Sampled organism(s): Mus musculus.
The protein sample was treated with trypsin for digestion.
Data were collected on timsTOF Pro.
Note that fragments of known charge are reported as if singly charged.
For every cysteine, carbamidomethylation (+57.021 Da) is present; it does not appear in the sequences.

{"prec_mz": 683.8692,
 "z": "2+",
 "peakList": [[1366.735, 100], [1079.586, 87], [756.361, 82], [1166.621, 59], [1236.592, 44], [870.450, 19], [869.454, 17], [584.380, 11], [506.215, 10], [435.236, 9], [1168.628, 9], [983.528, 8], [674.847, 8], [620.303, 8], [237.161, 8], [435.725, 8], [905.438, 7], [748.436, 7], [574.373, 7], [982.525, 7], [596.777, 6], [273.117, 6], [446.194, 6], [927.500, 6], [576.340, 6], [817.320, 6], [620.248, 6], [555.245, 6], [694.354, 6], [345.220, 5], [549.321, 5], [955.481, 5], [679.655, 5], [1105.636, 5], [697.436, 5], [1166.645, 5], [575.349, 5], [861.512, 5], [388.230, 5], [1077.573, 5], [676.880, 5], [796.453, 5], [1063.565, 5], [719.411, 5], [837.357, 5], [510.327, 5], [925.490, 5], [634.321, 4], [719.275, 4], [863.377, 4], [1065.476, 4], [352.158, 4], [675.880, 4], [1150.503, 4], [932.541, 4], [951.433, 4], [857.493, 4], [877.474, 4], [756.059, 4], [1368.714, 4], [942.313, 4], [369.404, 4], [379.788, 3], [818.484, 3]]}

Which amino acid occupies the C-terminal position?
Arginine [R].

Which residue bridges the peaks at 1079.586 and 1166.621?
It works out to 87.035, which fits serine (S) (residue mass 87.032).

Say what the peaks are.
y2-NH3 273.117
y4 506.215
int(PLLHL) 574.373
b7 748.436
y6 756.361
b8 861.512
y7 869.454
y8 982.525
y8 13C 983.528
b10 1077.573
y9 1079.586
y10 1166.621
precursor 1366.735

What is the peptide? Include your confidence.
1. TVSPLLHLSEDR [99%]

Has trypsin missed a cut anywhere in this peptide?
No missed cleavages.

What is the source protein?
B box and SPRY domain-containing protein (Bspry, Q80YW5), residues 286 to 297.

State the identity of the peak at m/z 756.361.
That peak, m/z 756.361, is y6: the last 6 residues (HLSEDR), charge 1+.